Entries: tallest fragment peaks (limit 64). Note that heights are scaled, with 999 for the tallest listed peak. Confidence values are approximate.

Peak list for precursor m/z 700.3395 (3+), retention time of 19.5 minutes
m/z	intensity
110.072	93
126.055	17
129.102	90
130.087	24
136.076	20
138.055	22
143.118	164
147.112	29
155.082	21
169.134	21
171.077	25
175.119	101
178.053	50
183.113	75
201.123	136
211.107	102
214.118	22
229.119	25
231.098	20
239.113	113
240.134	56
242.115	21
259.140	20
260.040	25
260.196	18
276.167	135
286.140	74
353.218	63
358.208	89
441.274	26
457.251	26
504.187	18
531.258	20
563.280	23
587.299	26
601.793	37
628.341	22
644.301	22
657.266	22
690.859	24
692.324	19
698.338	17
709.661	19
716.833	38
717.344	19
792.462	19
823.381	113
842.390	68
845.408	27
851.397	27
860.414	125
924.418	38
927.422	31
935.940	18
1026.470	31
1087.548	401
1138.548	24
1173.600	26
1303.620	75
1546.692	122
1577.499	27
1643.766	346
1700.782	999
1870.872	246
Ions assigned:
y1 +R	175.12
y2 +T	276.17
y5 +ASE	563.28
y6 +E	692.32
y8 +PA	860.41
y10 +AR	1087.55
y11++ +D	601.79
y12 +T	1303.62
y13++ +E	716.83
y14 +N	1546.69
y15 +P	1643.77
y16 +G	1700.78
y18 +GI	1870.87
y18++	935.94
b2 +EV	229.12
b3 +G	286.14
y2-NH3	259.14
y8-H2O	842.39
b2-H2O	211.11
a2	201.12
internal GP	155.08
internal ET	231.10
Peptide candidates:
#1 EVGIGPNETDARPAEASETR, 99%
Elemental formula: C85H139N27O35
Precursor error: +1.9 ppm
Cleavages seen: 14 of 19
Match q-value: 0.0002
From protein: Sister chromatid cohesion protein PDS5 homolog B isoform X3 (551462, A0A7M7GR88)
Location: 1157-1176
Precursor neutral mass: 2097.997 Da

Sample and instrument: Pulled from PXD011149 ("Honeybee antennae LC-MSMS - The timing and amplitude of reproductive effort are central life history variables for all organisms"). Source organism: Apis mellifera. The protein sample was treated with trypsin for digestion. The mass spectrometer was Q Exactive.